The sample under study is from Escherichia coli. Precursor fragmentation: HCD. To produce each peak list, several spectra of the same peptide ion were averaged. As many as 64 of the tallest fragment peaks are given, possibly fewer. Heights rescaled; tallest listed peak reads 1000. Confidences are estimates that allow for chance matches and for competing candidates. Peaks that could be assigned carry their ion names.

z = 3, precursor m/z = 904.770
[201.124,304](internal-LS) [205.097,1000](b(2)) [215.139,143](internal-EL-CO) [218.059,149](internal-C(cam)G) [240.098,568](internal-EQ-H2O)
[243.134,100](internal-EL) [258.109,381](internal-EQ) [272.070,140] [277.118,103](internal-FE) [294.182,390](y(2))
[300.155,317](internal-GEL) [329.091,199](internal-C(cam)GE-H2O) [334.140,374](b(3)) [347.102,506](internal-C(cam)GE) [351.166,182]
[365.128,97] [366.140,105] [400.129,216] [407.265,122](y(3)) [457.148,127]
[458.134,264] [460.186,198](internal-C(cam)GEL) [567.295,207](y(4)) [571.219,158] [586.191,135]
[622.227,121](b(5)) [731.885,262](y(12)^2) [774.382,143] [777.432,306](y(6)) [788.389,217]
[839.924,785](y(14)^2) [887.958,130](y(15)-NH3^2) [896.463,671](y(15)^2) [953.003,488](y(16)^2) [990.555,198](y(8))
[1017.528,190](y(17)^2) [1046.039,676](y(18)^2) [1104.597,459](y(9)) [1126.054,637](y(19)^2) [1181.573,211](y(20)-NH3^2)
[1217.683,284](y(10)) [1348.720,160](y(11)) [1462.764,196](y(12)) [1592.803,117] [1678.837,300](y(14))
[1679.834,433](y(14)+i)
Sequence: GFEQC(cam)GELLSENMINGRPIC(cam)LFK
Match confidence: 0.99
Competing matches: none close
Modified residues: carbamidomethylation on C5 and carbamidomethylation on C20; Elemental formula: C117H186N32O36S3; Calculated mass: 2711.2870 Da; Protein match: Protein YecM (yecM, P52007); Position in protein: 59-81; Taxon: Escherichia coli